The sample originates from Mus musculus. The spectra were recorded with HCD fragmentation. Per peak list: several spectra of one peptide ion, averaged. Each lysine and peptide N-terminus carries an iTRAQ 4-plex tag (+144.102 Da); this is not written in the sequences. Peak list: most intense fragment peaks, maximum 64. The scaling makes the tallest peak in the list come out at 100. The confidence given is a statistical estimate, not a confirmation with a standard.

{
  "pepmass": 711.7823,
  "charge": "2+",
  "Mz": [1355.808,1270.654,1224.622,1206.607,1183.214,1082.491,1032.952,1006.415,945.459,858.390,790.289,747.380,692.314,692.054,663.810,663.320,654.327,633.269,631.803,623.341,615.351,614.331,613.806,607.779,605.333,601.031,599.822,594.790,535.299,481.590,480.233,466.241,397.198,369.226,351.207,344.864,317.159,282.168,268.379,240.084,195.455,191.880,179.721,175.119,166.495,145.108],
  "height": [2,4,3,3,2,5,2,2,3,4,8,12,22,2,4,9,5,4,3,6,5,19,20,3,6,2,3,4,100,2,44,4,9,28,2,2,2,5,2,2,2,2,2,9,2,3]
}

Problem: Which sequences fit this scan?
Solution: HDT(+79.97)PDPS(+79.97)PPR
Assignment confidence: 0.99
Runners-up: none

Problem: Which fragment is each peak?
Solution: 535.30 y5-H3PO4, 480.23 b3-H3PO4, 369.23 y3, 692.31 b5-H3PO4, 747.38 y7-H3PO4, 397.20 b2, 175.12 y1, 790.29 b5, 282.17 b1, 633.27 y5, 145.11 cleaved tag

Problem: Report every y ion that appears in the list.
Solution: y1, y3 and y5.

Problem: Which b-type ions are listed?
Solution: b1, b2 and b5.

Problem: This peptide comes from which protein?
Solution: BUD13 homolog (Bud13, Q8R149), residues 142 to 151.

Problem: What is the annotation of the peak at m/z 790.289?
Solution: That peak, m/z 790.289, is b5: the first 5 residues (HDTPD), charge 1+.